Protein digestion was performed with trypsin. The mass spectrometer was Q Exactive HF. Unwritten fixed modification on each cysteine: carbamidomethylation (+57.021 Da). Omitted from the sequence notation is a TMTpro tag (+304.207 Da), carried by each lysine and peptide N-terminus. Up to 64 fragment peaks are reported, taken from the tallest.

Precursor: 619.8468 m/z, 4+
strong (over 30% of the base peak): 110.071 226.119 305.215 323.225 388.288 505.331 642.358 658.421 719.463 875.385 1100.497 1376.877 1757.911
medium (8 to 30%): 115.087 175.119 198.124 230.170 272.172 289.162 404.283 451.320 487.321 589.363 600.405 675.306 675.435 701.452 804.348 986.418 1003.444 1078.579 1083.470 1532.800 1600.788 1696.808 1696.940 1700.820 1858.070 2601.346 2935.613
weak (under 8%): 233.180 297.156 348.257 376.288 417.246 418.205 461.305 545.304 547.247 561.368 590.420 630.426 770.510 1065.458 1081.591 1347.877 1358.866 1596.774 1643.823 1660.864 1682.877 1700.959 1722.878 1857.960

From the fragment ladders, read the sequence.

In neutral form, the 4+ precursor at m/z 619.8468 has a mass of 2475.358 Da.

Starting from water plus a proton (19.018), the y series reads from the C-terminus:
y1 175.119: +156.101 = R
y2 289.162: +114.043 = N
y3 418.205: +129.043 = E
y4 547.247: +129.042 = E
y5 675.306: +128.059 = Q
y6 804.348: +129.042 = E
y7 875.385: +71.037 = A
y8 1003.444: +128.059 = Q
y9 1100.497: +97.053 = P
y10 1532.800: +432.303 = K(+304.21)
y11 1660.864: +128.064 = Q
y12 1757.911: +97.047 = P
From the last y ion up to MH+: 718.45 = a gap (residues unknown)

b series, read from the N-terminus, beginning at a proton (1.007):
b1 404.283: +403.276 = V with the terminal +304.21
b2 505.331: +101.048 = T
b4 719.463: +214.132 = a mass that would fit L/I + T
b 1376.877: +657.414 = a gap (residues unknown)

That gives VT[214.132 Da]PQKPQAEQEENR; these steps do not settle the rest.

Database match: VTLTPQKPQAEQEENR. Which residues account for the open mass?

LT weighs 214.132, for the gap of 214.132.
Calculated mass 2475.358 Da; observed 2475.358 Da.

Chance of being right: 0.99
Fragment assignments: 1100.50 is y9; 719.46 is b4; 1757.91 is y12; 875.39 is y7; 305.22 is tag ion; 658.42 is PQK internal; 505.33 is b2; 226.12 is PQ internal; 1376.88 is b7; 404.28 is b1; 1532.80 is y10; 175.12 is y1; 804.35 is y6; 675.31 is y5; 1003.44 is y8; 701.45 is b4-H2O; 487.32 is b2-H2O; 986.42 is y8-NH3; 1083.47 is y9-NH3; 600.41 is b3-H2O; 198.12 is PQ-CO internal; 289.16 is y2; 590.42 is a3; 547.25 is y4; 1358.87 is b7-H2O; 1660.86 is y11; 418.21 is y3; 561.37 is QK internal; 1643.82 is y11-NH3; 376.29 is a1; 297.16 is PQA internal